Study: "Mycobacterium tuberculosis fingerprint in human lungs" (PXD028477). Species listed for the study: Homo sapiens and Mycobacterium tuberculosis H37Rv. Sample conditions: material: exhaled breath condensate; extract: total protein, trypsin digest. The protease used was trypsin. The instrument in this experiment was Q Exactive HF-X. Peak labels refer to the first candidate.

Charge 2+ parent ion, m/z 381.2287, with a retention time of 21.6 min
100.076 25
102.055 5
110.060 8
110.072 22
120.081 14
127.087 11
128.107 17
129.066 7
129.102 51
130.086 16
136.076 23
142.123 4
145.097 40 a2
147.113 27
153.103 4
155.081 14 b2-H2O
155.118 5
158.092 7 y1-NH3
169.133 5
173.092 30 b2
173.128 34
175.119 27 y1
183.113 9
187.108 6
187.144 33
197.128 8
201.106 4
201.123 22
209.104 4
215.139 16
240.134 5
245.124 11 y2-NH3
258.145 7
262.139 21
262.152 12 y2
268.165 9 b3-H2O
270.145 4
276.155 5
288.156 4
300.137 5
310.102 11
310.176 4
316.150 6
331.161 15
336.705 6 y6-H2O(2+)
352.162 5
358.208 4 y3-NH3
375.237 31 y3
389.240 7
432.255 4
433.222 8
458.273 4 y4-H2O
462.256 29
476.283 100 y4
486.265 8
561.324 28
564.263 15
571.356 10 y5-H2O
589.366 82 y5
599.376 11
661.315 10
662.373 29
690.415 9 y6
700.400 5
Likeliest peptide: ATLTISR
Conf.: 0.99
Alternative assignments: nothing close
Molecular formula: C32H60N10O11
Calculated mass: 760.4443 Da
Error: -1.9 ppm
Cleavages seen: 6 of 6
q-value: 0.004
Neutral mass: 760.443 Da
Specificity: one end was not made by the enzyme